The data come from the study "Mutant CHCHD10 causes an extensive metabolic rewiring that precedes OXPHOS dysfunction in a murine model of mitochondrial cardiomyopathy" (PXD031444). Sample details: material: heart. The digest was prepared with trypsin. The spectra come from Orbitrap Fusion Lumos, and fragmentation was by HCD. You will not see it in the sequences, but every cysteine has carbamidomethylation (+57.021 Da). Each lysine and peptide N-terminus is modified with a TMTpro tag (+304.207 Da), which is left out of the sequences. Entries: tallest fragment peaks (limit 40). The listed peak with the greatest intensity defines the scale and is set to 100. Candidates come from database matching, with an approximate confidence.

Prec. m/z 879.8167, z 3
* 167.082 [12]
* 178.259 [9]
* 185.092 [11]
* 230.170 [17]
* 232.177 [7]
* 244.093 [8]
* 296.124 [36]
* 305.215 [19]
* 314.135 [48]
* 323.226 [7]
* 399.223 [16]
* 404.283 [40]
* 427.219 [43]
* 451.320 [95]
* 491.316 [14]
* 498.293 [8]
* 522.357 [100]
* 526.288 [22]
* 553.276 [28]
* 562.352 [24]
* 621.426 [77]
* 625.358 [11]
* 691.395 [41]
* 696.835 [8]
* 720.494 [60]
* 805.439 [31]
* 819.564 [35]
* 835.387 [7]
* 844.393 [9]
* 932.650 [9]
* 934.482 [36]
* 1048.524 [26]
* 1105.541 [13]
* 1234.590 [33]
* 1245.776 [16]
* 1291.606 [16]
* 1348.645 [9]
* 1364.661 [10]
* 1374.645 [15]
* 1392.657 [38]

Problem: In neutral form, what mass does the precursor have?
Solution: 2636.428 Da. Working: subtract the proton mass 1.00728 from the m/z, then multiply by 3.

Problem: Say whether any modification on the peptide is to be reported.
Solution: No modification to report.

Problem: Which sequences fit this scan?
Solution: VSAENENGEGTPSEIVVVAK
Certainty: very strong

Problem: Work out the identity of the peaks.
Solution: internal PS-H2O 167.082, internal PS 185.092, internal EN 244.093, internal PSE-H2O 296.124, tag ion 305.215, internal PSE 314.135, b1+ 404.283, internal PSEI 427.219, y1+ 451.320, b2+ 491.316, y2+ 522.357, internal PSEIV 526.288, b3+ 562.352, y3+ 621.426, internal PSEIVV 625.358, b4+ 691.395, y4+ 720.494, b5+ 805.439, y5+ 819.564, y6+ 932.650, b6+ 934.482, b7+ 1048.524, b8+ 1105.541, b9+ 1234.590, y9+ 1245.776, b10+ 1291.606, a11+ 1364.661, b11-H2O+ 1374.645, b11+ 1392.657